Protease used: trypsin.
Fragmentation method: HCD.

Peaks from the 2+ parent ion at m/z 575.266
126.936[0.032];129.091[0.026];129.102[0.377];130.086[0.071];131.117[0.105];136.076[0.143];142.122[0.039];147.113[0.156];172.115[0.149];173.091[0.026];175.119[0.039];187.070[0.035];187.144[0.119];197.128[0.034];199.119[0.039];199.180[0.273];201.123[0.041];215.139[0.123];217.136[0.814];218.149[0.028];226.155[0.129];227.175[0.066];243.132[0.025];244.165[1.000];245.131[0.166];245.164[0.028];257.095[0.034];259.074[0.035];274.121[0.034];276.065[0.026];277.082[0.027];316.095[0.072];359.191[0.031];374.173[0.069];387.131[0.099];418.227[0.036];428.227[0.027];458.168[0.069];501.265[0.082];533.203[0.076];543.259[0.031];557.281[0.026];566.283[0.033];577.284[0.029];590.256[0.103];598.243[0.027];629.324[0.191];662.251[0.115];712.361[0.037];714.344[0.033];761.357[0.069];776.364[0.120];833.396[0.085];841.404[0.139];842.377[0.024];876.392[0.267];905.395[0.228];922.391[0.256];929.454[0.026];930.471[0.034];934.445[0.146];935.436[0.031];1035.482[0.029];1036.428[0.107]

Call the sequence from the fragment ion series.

Precursor m/z 575.266, charge 2+, neutral mass 1148.517 Da.

y ions in order from the C-terminus, measured from water plus a proton (19.018):
y1 147.113: +128.095 = K
y2 244.165: +97.052 = P
y3 359.191: +115.026 = D
y5 501.265: +142.074 = possibly A + A
y(n) 629.324: +128.059 = a gap (could be Q, or A + G, in either order)
y(n) 776.364: +147.040 = M(+15.99)
y(n) 905.395: +129.031 = E
Mass difference, last y ion to MH+: 244.13 = a gap (could be F + P, or L/I + M, in either order)

b ions read from the N-terminal end; the starting point is a proton (1.007):
b2 245.131: +244.124 = a gap (could be F + P, or L/I + M, in either order)
b3 374.173: +129.042 = E

Sequence with mass gaps: <244.124>EM[+15.9949]<128.059><142.074>DPK.

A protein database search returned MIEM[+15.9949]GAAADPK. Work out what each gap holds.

244.124 Da is MI, whose residues add up to 244.125.
128.059 Da is GA, whose residues add up to 128.059.
142.074 Da is AA, whose residues add up to 142.074.
Its calculated mass is 1148.521 Da, and the precursor gives 1148.517.

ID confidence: 99%
Peaks accounted for:
- y1, 147.113
- y2, 244.165
- y3, 359.191
- y5, 501.265
- y7, 629.324
- y8, 776.364
- y9, 905.395
- b2, 245.131
- b3, 374.173
- y1-H2O, 129.102
- y1-NH3, 130.086
- y2-H2O, 226.155
- y8-CH4SO, 712.361
- y9-CH4SO, 841.404
- a2, 217.136
- int. AD, 187.070
- int. IE-CO, 215.139
- int. IE, 243.132
- int. EM[+15.9949]-H2O, 259.074
- int. EM[+15.9949], 277.082